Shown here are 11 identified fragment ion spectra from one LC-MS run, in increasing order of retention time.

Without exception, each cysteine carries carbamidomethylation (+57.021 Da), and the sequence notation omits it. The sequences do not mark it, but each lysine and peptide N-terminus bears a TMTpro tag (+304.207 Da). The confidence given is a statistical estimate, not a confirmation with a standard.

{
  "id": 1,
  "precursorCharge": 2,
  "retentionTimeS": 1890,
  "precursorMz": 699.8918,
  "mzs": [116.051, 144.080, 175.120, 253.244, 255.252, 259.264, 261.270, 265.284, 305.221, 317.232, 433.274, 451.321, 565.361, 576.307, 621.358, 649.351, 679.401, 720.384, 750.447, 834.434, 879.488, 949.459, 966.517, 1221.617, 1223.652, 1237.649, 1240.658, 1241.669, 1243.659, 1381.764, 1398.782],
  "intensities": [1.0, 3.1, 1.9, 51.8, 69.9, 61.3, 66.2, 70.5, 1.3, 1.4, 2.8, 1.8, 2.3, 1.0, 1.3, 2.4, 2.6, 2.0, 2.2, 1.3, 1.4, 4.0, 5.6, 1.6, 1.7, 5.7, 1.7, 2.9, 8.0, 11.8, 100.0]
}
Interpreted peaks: y1 +K at 451.321, y2 +N at 565.361, y3 +N at 679.401, y4 +A at 750.447, y5 +E at 879.488, y6 +S at 966.517, b1 +Q at 433.274, b3 +SE at 649.351, b4 +A at 720.384, b5 +N at 834.434, a3 at 621.358, precursor at 1398.782
Rank 1: QSEANNK
How sure: good, 90%
Explained intensity: 26%

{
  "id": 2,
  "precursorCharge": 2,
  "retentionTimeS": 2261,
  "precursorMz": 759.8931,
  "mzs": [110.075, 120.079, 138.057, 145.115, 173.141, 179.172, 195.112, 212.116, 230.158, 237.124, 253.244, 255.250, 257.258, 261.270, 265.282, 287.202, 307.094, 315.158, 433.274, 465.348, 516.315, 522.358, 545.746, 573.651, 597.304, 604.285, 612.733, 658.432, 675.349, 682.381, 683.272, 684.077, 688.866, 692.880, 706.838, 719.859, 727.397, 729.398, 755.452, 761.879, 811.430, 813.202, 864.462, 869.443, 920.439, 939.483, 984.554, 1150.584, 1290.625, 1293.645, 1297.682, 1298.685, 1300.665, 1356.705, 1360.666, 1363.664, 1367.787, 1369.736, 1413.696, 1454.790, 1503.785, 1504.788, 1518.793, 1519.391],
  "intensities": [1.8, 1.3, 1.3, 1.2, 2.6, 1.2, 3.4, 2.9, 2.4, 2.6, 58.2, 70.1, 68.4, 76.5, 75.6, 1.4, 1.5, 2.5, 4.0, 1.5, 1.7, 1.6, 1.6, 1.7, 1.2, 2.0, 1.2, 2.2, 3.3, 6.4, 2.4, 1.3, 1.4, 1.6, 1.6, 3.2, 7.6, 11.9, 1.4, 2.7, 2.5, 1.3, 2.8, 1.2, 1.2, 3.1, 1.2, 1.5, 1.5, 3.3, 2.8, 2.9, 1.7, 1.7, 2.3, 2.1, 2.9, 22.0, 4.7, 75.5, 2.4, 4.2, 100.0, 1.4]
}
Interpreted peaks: y2 +AK at 522.358, y3 +C at 682.381, y4 +E at 811.430, y5 +Q at 939.483, b1 +Q at 433.274, precursor at 1518.793
Rank 1: QM[+15.9949]QECAK
How sure: good, 90%
Explained intensity: 17%

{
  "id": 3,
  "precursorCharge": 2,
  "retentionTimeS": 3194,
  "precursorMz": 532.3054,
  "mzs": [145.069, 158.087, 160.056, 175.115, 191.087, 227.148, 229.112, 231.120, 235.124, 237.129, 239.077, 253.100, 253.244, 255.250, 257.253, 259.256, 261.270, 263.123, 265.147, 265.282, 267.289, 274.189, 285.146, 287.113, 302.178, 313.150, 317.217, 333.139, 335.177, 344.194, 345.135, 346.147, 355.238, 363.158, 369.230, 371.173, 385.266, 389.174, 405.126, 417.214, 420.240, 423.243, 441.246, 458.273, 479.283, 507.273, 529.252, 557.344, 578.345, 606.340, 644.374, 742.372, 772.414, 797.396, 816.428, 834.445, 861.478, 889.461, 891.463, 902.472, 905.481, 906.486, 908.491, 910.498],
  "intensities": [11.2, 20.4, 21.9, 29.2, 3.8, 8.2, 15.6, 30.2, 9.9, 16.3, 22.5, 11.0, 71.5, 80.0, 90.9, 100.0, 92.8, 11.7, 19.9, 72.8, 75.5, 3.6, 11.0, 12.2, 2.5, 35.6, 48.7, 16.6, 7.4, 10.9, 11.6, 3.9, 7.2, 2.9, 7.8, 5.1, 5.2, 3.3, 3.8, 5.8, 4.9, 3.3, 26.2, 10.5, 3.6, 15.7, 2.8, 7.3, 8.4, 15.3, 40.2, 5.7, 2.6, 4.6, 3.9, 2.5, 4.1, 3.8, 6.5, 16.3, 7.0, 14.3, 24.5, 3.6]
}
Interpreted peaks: y2 +VR at 274.189, y4 +PS at 458.273, y5 +V at 557.344, y6 +S at 644.374, b1 +D at 420.240, b2 +S at 507.273, b3 +V at 606.340, y3-NH3 at 344.194, y4-NH3 at 441.246, b5-H2O at 772.414, a2 at 479.283, a3 at 578.345
Rank 1: DSVPSVR
How sure: good, 90%
Explained intensity: 12%

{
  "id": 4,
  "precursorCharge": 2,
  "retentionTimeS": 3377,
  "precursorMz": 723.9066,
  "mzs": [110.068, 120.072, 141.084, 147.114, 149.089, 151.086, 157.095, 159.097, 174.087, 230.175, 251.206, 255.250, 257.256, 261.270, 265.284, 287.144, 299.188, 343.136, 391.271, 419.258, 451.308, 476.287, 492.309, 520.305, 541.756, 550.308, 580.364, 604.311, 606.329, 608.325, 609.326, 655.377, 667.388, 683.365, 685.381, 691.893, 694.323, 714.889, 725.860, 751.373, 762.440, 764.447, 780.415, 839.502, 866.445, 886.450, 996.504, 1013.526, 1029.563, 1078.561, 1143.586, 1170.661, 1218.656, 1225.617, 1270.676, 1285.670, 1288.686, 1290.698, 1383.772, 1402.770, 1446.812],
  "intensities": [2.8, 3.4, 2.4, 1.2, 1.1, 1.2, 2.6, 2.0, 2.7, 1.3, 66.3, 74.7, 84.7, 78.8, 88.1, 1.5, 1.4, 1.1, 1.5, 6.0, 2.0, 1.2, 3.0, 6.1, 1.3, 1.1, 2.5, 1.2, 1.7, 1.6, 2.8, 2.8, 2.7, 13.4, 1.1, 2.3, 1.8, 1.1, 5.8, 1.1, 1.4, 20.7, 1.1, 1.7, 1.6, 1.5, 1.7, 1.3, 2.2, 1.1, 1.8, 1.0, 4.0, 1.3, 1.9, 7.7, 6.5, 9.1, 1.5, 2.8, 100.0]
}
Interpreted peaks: y2 +EK at 580.364, y3 +S at 667.388, y4 +P at 764.447, b1 +N at 419.258, b2 +T at 520.305, b3 +Y at 683.365, b4 +P at 780.415, b6 +SE at 996.504, a2 at 492.309, a3 at 655.377, precursor-H2O²⁺ at 714.889, precursor at 1446.812
Rank 1: NTYPSEK
How sure: good, 90%
Explained intensity: 25%

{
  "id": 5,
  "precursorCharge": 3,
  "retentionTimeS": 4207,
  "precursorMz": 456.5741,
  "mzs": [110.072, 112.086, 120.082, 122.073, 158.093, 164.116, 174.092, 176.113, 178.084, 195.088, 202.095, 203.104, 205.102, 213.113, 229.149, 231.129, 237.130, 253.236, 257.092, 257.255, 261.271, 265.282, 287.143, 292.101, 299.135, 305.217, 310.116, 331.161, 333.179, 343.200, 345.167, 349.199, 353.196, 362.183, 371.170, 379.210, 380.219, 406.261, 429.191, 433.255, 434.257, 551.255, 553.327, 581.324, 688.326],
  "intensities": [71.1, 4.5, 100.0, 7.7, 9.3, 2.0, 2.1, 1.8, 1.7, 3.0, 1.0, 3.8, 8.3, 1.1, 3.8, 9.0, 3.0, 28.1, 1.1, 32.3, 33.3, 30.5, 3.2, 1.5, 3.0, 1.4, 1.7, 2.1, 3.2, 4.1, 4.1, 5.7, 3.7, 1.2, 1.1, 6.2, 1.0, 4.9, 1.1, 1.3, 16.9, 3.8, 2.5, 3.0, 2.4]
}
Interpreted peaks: y3 +FGR at 379.210, y5 +GD at 551.255, y6 +H at 688.326, b1 +E at 434.257, b2 +F at 581.324, y1-NH3 at 158.093, y3-NH3 at 362.183, a1 at 406.261, a2 at 553.327, int(HG) at 195.088, int(HGD) at 310.116, imm H at 110.072, imm R-NH3 at 112.086, imm F at 120.082, cleaved tag at 305.217
Rank 1: EFVHGDFGR
How sure: good, 95%
Explained intensity: 53%

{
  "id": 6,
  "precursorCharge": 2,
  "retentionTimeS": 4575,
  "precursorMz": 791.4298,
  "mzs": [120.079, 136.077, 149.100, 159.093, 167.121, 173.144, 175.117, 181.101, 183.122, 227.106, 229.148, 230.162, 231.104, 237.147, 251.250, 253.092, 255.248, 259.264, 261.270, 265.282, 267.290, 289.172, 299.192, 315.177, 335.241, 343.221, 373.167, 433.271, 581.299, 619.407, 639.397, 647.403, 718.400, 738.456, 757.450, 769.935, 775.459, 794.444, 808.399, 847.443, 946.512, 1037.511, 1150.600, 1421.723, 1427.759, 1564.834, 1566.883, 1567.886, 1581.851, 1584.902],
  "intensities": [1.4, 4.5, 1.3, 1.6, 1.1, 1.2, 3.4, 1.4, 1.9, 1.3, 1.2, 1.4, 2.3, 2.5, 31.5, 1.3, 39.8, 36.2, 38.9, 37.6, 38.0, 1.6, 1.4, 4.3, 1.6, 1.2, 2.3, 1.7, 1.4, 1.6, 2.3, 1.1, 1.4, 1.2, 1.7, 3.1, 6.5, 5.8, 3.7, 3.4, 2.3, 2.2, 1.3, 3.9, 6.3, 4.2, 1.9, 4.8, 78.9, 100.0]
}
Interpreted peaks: y1 +R at 175.117, y5 at 581.299, b1 +Q at 433.271, b3 +LT at 647.403, b4 +Q at 775.459, b4-H2O at 757.450, a3 at 619.407, precursor at 1581.851, imm Y at 136.077
Rank 1: QLTQPEVSYGR
How sure: good, 90%
Explained intensity: 20%

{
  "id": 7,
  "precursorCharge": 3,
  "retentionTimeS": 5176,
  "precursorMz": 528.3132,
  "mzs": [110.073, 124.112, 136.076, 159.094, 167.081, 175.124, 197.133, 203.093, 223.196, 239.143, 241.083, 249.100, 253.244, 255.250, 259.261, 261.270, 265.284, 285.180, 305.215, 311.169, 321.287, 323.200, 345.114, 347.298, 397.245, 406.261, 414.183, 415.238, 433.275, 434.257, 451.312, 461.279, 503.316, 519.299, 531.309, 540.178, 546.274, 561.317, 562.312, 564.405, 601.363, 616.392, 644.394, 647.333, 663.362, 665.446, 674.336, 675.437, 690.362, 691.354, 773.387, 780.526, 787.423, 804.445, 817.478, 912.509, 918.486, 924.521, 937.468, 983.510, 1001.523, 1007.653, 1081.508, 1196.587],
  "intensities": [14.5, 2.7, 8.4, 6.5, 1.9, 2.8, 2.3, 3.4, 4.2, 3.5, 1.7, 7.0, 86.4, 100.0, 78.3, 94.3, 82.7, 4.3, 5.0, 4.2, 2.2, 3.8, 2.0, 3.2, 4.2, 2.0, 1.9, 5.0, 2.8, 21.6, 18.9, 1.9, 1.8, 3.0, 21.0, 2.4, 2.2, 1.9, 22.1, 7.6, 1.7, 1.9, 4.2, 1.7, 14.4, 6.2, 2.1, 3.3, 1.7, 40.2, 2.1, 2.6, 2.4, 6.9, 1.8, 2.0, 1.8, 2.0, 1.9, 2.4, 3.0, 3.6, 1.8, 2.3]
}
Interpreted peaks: y1 +K at 451.312, y2 +L at 564.405, y3 +T at 665.446, b1 +E at 434.257, b2 +Q at 562.312, b3 +E at 691.354, b4 +L at 804.445, b5 +N at 918.486, b3-NH3 at 674.336, b4-NH3 at 787.423, b6-H2O at 1001.523, a1 at 406.261, a3 at 663.362, cleaved tag at 305.215
Rank 1: EQELNTLK
How sure: good, 95%
Explained intensity: 20%

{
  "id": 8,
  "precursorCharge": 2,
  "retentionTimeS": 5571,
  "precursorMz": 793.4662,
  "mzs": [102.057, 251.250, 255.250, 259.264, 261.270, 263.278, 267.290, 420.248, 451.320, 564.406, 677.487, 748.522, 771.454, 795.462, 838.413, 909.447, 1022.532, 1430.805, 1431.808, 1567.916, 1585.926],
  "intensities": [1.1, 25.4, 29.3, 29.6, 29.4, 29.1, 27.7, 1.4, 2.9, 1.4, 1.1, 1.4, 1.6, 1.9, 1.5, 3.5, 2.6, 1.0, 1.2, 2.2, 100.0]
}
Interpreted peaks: y1 +K at 451.320, y2 +L at 564.406, y3 +L at 677.487, y4 +A at 748.522, b5 at 838.413, b6 +A at 909.447, b7 +L at 1022.532, precursor at 1585.926
Rank 1: DTSTEALLK
How sure: good, 90%
Explained intensity: 39%

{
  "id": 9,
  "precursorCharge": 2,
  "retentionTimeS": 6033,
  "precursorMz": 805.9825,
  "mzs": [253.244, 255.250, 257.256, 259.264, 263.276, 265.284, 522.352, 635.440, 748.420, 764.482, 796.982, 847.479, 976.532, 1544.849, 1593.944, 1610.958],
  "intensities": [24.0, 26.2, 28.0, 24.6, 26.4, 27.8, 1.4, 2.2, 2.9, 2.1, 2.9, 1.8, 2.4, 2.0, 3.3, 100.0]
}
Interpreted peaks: y2 +AK at 522.352, y3 +I at 635.440, y4 +E at 764.482, b4 at 748.420, b5 +V at 847.479, b6 +E at 976.532, precursor-H2O²⁺ at 796.982, precursor at 1610.958
Rank 1: SNLEVEIAK
How sure: good, 90%
Explained intensity: 42%
Source protein: SH3 domain-containing kinase-binding protein 1 (Cd2ap, A0A8C2QK57)
Residues: 621-629
Species: Cricetulus griseus

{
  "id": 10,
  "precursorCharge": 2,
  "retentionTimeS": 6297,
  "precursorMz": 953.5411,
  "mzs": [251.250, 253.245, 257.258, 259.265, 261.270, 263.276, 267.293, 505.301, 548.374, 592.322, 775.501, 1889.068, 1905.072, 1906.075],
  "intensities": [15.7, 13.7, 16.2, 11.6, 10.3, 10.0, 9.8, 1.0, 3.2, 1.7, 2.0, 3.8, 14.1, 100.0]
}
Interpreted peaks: y2 +PK at 548.374, y4 +NL at 775.501, b2 +AE at 505.301, b3 +S at 592.322, precursor at 1906.075
Rank 1: AESPEVDVNLPK
How sure: good, 90%
Explained intensity: 51%

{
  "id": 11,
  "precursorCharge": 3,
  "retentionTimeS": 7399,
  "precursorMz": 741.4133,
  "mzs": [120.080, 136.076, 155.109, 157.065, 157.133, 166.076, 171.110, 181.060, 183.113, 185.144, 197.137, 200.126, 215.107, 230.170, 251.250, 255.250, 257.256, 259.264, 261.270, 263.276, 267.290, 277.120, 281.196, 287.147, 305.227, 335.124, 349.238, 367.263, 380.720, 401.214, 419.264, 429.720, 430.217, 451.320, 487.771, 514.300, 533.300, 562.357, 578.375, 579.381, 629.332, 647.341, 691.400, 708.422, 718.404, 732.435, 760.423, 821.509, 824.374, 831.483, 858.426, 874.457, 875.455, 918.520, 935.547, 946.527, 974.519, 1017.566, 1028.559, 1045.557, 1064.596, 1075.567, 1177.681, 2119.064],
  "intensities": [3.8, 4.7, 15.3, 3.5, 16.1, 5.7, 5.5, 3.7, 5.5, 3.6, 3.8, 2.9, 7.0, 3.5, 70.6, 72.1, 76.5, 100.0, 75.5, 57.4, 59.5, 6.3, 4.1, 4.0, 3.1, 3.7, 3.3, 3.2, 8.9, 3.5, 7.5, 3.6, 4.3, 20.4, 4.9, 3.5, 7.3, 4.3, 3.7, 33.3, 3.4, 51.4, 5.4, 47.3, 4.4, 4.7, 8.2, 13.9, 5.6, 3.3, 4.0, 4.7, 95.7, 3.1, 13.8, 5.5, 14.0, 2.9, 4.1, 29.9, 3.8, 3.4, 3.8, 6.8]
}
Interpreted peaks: y1 +K at 451.320, y2 +Q at 579.381, y3 +E at 708.422, y4 +I at 821.509, y5 +N at 935.547, y6 +E at 1064.596, y7 +I at 1177.681, b1 +N at 419.264, b2 +N at 533.300, b3 +N at 647.341, b4 +I at 760.423, b5 +D at 875.455, b6 +V at 974.519, b7 +A at 1045.557, y2-NH3 at 562.357, y3-NH3 at 691.400, y5-NH3 at 918.520, b3-H2O at 629.332, b5-NH3 at 858.426, a4 at 732.435, a6 at 946.527, a7 at 1017.566
Rank 1: NNNIDVAIENIEQK
How sure: firm, 99%
Explained intensity: 36%
Source protein: Leucine-rich PPR motif-containing protein, mitochondrial (Lrpprc, G3GV47)
Residues: 1188-1201
Species: Cricetulus griseus

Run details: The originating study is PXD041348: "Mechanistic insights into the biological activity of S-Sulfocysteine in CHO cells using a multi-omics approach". The sample was taken from Cricetulus griseus. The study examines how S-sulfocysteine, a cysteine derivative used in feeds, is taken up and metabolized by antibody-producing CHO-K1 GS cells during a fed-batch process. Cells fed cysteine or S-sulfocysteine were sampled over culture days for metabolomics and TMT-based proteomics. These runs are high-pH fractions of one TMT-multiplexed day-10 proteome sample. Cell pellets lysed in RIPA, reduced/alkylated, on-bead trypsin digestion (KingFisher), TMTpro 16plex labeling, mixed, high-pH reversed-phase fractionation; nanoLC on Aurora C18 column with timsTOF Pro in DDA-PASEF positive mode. Sample details: run type: fraction series; strain: CHO-K1 GS; material: cells; extract: tryptic peptides, high pH reversed-phase fraction; fraction: fraction 2. The protease here was trypsin. The spectra were recorded on timsTOF Pro.